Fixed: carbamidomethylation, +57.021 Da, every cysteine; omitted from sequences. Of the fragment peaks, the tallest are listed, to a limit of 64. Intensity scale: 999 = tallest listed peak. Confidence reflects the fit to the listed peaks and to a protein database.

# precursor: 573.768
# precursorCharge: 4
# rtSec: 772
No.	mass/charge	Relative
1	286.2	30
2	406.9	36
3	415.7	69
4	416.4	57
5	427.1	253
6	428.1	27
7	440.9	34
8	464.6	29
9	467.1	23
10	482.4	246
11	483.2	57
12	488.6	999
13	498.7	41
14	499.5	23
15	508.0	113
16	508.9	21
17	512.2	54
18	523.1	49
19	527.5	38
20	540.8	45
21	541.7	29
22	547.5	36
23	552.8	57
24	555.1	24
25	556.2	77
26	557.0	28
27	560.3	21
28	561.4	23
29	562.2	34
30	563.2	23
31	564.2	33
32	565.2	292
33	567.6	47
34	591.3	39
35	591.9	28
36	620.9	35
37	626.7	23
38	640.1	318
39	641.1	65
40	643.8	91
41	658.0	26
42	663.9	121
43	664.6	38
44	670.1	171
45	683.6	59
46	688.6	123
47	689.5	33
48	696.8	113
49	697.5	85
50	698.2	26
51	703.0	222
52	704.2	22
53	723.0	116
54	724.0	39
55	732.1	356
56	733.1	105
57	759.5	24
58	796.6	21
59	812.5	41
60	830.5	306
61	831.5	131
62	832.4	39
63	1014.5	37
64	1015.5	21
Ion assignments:
591.3: y(11)++
640.1: y(12)++ +P
427.1: y(12)+++
732.1: y(14)++ +PS
488.6: y(14)+++
703.0: y(20)+++
286.2: b(3)+ +DAV
759.5: b(7)+
830.5: b(8)+ +A
1014.5: b(10)+ +PS
508.0: b(10)++
723.0: y(14)-H2O++
482.4: y(14)-H2O+++
831.5: b(8)+ iso1
1015.5: b(10)+ iso1
Best match: DAVEKESAPSPGEDAQHGPQSR
Confidence: 99%
Modifications: none
Molecular formula: C93H146N30O38
Calculated mass: 2291.0414 Da
Matched intensity: 55%
Backbone bonds with an ion: 6 of 21
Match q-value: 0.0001
Protein: Procollagen C-endopeptidase enhancer 1 (Pcolce, O08628)
Residues whose order the peaks leave open: D1-A2, E4-S7, P9-S10, G12-R22

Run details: The sample originates from Rattus norvegicus. enzyme=trypsin. The experiment used Orbitrap Fusion Lumos as its mass spectrometer. Fragment tolerance: 0.5 m/z.